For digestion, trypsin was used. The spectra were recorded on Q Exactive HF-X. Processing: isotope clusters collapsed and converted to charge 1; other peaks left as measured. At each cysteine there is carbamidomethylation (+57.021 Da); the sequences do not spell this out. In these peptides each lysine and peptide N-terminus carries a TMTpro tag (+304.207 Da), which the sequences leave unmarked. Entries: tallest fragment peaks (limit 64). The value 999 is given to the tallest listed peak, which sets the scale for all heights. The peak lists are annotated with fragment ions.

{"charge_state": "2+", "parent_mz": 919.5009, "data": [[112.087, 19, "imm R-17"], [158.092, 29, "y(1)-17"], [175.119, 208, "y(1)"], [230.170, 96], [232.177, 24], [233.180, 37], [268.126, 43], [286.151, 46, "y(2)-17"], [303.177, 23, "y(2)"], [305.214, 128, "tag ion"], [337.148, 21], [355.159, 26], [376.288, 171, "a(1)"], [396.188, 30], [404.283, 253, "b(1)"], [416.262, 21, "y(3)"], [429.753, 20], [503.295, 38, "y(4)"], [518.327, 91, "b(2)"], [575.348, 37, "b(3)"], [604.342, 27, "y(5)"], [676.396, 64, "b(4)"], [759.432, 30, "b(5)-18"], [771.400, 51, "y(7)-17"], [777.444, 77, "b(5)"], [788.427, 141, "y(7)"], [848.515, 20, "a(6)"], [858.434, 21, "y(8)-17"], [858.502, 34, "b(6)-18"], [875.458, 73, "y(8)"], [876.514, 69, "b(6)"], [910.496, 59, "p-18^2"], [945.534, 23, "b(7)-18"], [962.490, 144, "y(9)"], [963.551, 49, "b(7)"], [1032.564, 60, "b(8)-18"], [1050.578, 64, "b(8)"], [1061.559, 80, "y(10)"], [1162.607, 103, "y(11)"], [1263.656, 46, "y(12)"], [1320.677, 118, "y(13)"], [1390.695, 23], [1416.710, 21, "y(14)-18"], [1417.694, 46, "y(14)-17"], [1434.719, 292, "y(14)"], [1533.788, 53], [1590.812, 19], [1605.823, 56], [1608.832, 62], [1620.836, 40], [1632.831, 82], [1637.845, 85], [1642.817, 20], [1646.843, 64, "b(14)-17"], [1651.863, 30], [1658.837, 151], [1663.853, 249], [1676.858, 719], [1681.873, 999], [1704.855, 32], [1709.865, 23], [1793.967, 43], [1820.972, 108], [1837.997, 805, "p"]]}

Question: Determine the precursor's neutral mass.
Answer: In daltons, 1836.987, from (m/z − 1.00728) × 2.

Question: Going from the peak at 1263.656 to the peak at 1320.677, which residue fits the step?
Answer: A residue mass of 57.021, that of glycine (G), matches the observed gap of 57.021.

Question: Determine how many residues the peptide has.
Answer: The peptide has 15 residues.

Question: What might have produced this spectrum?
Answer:
1. VNGTTVSSPSTSLQR (high, 99%)

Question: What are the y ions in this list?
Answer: y1, y2, y3, y4, y5, y7, y8, y9, y10, y11, y12, y13 and y14.

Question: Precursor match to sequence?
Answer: That is an error of +0.4 ppm, since the calculated m/z is 919.5006.

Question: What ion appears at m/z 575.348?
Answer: Ion b(3) is the peak at m/z 575.348: the first 3 residues (VNG), charge 1+.

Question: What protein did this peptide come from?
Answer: Dystrophin (DMD, P11532), residues 3606 to 3620.